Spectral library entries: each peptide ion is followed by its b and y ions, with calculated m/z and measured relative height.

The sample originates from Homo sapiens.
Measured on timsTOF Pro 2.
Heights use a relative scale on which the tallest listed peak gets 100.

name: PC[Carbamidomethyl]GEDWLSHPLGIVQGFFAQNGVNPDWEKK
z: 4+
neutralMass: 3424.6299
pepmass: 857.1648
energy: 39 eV
mz: [258.091, 508.264, 536.775, 541.722, 559.182, 590.330, 593.796, 657.826, 693.344, 731.843, 745.261, 781.377, 802.409, 845.406, 858.345, 873.917, 916.452, 945.377, 947.451, 982.487, 1015.521, 1020.985, 1056.504, 1067.539, 1072.542, 1082.436, 1172.608, 1186.585, 1292.573, 1312.621, 1314.644, 1385.681]
intensity: [62, 53, 47, 100, 67, 62, 52, 97, 54, 72, 45, 50, 44, 39, 43, 53, 32, 32, 79, 62, 84, 72, 78, 51, 35, 38, 61, 45, 34, 50, 32, 52]
ion: ["b2", "y8²⁺", "y9²⁺", "b9²⁺", "b5", "y4", "y10²⁺", "y11²⁺", "y12²⁺", "b13²⁺", "b6", "b14²⁺", "y6", "b15²⁺", "b7", "b16²⁺", "y7", "b8", "b17²⁺", "y17²⁺", "y8", "b18²⁺", "b19²⁺", "y19²⁺", "y9", "b9", "y21²⁺", "y10", "b11", "b24²⁺", "y11", "y12"]

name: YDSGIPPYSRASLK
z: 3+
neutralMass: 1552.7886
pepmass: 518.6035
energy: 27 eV
mz: [423.151, 461.261, 509.788, 536.235, 638.356, 661.399, 695.870, 730.341, 824.462, 921.515, 1018.568, 1294.606]
intensity: [20, 87, 100, 27, 79, 25, 43, 46, 30, 16, 31, 45]
ion: ["b4", "y8²⁺", "y9²⁺", "b5", "y12²⁺", "y6", "y13²⁺", "b7", "y7", "y8", "y9", "b12"]

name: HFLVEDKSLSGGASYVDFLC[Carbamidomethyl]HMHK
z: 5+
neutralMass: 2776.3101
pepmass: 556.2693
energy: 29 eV
mz: [285.135, 398.219, 413.197, 415.212, 478.745, 486.731, 497.287, 544.244, 552.271, 593.778, 607.314, 626.330, 635.825, 671.344, 675.310, 712.302, 714.859, 718.826, 741.357, 754.345, 811.366, 825.386, 956.484, 972.454, 1087.481, 1186.550, 1213.621]
intensity: [34, 44, 44, 27, 40, 36, 30, 100, 33, 77, 69, 43, 23, 55, 45, 20, 25, 24, 13, 20, 15, 29, 27, 18, 14, 8, 17]
ion: ["b2", "b3", "y6²⁺", "y3", "b8²⁺", "y7²⁺", "b4", "y8²⁺", "y4", "y9²⁺", "b11²⁺", "b5", "b12²⁺", "b13²⁺", "y10²⁺", "y5", "b14²⁺", "y11²⁺", "b6", "y12²⁺", "y14²⁺", "y6", "b8", "y7", "y8", "y9", "b11"]

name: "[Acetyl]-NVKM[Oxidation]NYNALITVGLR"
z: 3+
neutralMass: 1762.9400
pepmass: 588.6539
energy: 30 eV
mz: [329.716, 384.224, 386.258, 497.227, 545.341, 553.769, 610.311, 658.425, 771.509, 795.421, 993.446, 1106.530]
intensity: [40, 32, 40, 27, 68, 47, 29, 86, 100, 17, 50, 10]
ion: ["y6²⁺", "b3", "y7²⁺", "b8²⁺", "y5", "b9²⁺", "b10²⁺", "y6", "y7", "b14²⁺", "b8", "b9"]

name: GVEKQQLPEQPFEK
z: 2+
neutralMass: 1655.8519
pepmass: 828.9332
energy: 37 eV
mz: [414.235, 520.277, 542.293, 648.335, 670.352, 783.436, 874.430, 987.515, 1115.573, 1137.590, 1371.727, 1500.769, 1510.754]
intensity: [41, 100, 76, 26, 64, 98, 62, 65, 54, 40, 16, 24, 51]
ion: ["b4", "y4", "b5", "y5", "b6", "b7", "y7", "y8", "y9", "b10", "y11", "y12", "b13"]

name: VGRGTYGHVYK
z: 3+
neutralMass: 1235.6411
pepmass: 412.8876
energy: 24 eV
mz: [273.655, 310.176, 346.180, 370.220, 409.245, 414.709, 464.243, 546.303, 569.294, 603.325, 634.331, 691.352, 766.388, 828.411, 924.457, 927.480]
intensity: [72, 100, 71, 40, 40, 91, 48, 72, 69, 66, 28, 52, 44, 23, 24, 35]
ion: ["y4²⁺", "y2", "b7²⁺", "b4", "y3", "b8²⁺", "b9²⁺", "y4", "y10²⁺", "y5", "b6", "b7", "y6", "b8", "y8", "b9"]

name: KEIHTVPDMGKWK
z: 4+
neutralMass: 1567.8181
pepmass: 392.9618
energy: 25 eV
mz: [258.145, 305.171, 333.192, 354.706, 431.218, 461.287, 480.752, 508.288, 518.309, 609.336, 708.404, 764.376, 861.429, 920.484]
intensity: [66, 92, 77, 96, 67, 33, 100, 53, 67, 38, 49, 57, 64, 46]
ion: ["b2", "b5²⁺", "y2", "b6²⁺", "y7²⁺", "y3", "y8²⁺", "b4", "y4", "b5", "b6", "y6", "y7", "b8"]

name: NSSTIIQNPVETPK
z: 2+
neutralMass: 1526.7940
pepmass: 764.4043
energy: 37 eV
mz: [345.213, 390.162, 474.256, 503.246, 573.324, 616.330, 670.377, 744.389, 784.420, 912.479, 1025.563, 1138.647, 1183.595, 1239.694, 1326.726]
intensity: [72, 65, 25, 91, 41, 67, 69, 56, 100, 85, 60, 71, 28, 52, 35]
ion: ["y3", "b4", "y4", "b5", "y5", "b6", "y6", "b7", "y7", "y8", "y9", "y10", "b11", "y11", "y12"]

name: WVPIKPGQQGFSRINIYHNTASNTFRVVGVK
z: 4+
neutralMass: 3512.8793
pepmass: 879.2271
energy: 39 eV
mz: [286.155, 496.292, 624.387, 696.883, 1177.669, 1392.759]
intensity: [32, 35, 42, 100, 38, 28]
ion: ["b2", "b4", "b5", "y13²⁺", "y11", "y13"]

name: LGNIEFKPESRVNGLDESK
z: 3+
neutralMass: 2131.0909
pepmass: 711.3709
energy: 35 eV
mz: [285.156, 431.219, 478.214, 558.290, 648.320, 665.833, 674.351, 729.881, 861.431, 885.463, 924.479, 981.500, 993.500, 1010.011, 1017.532]
intensity: [86, 38, 12, 58, 79, 100, 73, 84, 97, 15, 55, 81, 39, 38, 16]
ion: ["b3", "y8²⁺", "y4", "b10²⁺", "y6", "y12²⁺", "b6", "y13²⁺", "y8", "b16²⁺", "y16²⁺", "y17²⁺", "b18²⁺", "y18²⁺", "y9"]

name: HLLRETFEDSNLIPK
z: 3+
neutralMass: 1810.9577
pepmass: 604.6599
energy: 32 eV
mz: [244.166, 364.234, 571.285, 614.801, 671.409, 671.823, 728.365, 750.426, 784.907, 837.957, 897.494, 915.478, 1062.547, 1141.564, 1228.596, 1455.723]
intensity: [90, 58, 76, 74, 45, 87, 100, 64, 54, 51, 44, 27, 45, 25, 55, 41]
ion: ["y2", "b3", "b9²⁺", "b10²⁺", "y6", "b11²⁺", "b12²⁺", "b6", "b13²⁺", "y14²⁺", "b7", "y8", "y9", "b9", "b10", "b12"]